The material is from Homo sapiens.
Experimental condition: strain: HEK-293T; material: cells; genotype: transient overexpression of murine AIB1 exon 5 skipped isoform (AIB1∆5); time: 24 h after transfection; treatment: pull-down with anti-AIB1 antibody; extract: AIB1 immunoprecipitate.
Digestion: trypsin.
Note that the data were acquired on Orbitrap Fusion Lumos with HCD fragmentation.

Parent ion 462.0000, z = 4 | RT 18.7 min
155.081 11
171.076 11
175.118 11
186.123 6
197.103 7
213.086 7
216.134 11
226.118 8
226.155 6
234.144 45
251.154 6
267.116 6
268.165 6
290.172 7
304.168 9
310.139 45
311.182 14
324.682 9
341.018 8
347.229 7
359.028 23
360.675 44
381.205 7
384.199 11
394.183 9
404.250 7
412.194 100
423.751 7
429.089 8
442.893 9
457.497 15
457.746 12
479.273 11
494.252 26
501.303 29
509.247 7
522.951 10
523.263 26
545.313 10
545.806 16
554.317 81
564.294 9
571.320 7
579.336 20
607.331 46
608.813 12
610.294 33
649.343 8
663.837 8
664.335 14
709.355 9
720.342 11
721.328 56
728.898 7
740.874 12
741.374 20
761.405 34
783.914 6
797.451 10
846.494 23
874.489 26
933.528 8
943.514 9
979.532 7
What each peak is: 234.144 y2+, 347.229 y3+, 404.250 y4+, 501.303 y5+, 251.154 y5++, 797.451 y8+, 554.317 y11++, 608.813 b12++, 216.134 y2-H2O+, 545.313 y11-H2O++, 545.806 y11-NH3++, 412.194 b4-NH3+, 509.247 b5-NH3+, 720.342 b7-H2O+, 721.328 b7-NH3+, 360.675 b7-H2O++, 564.294 b11-H2O++, 663.837 b13-H2O++, 664.335 b13-NH3++, 740.874 b15-H2O++, 457.497 p-H2O++++, 457.746 p-NH3++++, 155.081 int(PG), 213.086 int(PD), 226.118 int(QP), 268.165 int(PGL), 310.139 int(PPD), 311.182 int(GRP), 479.273 int(PGRPA), 523.263 int(PDPGR), 607.331 int(PGRPAQ), 741.374 b15-H2O++ isotope
Ranking:
1. QSGRPPDPGRPAQPGLSK [90%]
Modified residues: none
Elemental formula: C78H129N27O25
Theoretical neutral mass: 1843.9653 Da
Error: +3.0 ppm
Share of listed intensity explained: 65%
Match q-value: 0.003
Neutral mass: 1843.971 Da
Residues whose order the peaks leave open: Q1-D7, P8-R10, P11-A12, S17-K18